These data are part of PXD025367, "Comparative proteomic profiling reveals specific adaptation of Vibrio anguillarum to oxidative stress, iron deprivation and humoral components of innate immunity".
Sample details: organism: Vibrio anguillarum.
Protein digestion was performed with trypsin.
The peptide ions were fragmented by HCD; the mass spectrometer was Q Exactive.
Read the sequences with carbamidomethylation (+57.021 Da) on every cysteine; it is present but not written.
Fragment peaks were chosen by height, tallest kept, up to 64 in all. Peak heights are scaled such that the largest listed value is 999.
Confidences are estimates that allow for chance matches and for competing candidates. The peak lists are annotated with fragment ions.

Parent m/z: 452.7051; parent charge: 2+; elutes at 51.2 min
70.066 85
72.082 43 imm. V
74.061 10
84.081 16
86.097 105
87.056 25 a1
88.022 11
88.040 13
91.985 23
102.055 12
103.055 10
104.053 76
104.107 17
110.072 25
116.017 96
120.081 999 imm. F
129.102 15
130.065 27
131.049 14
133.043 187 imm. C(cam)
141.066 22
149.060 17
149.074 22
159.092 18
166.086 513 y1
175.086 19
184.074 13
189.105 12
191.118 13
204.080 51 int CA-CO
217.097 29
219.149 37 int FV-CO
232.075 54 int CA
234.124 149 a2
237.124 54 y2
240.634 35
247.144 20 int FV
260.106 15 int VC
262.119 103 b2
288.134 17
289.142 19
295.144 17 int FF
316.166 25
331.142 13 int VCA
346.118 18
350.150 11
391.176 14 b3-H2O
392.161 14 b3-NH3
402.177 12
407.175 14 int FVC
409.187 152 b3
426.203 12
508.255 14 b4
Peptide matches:
1) NFFVCAF (0.95)
Modified residues: only the fixed ones | Share of listed intensity explained: 74% | Cleavages seen: 5 of 6 | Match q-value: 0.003 | Termini: one end was not made by the enzyme